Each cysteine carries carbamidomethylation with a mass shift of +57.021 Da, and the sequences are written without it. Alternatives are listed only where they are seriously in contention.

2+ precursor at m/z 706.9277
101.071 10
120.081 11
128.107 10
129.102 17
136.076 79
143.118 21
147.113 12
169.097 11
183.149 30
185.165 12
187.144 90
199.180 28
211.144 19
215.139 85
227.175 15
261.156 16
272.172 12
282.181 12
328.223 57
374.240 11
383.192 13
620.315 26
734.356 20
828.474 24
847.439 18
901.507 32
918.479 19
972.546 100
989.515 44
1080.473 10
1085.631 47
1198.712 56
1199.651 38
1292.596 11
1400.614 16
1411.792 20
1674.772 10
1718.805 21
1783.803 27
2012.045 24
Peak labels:
y1 147.113
y2 261.156
y3 374.240
y8 901.507
y9 972.546
y10 1085.631
y11 1198.712
b2 215.139
b3 328.223
y1-H2O 129.102
a2 187.144
IL-CO internal 199.180
IL internal 227.175
Top hit: TILIANNVSLLNK
Confidence: confident, 99%
Not ruled out: n/a
PTMs: none
Chemical formula: C63H113N17O19
Theoretical neutral mass: 1411.8399 Da
Precursor mass error: +0.7 ppm
Intensity explained: 50%
Bond coverage: 7 of 12
Neutral mass: 1411.841 Da

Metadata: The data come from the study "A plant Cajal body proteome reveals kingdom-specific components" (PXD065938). Origin (species): Nicotiana benthamiana. The sample: material: leaf nuclear fractions and isolated Cajal bodies; extract: fluorescence-activated sorted nuclei and particles, crosslink reversed; method: label-free, Orbitrap Exploris 480, top20 HCD; pooled peak list. Proteolytic enzyme: trypsin. The software merged each recognised isotope cluster into one peak at charge 1.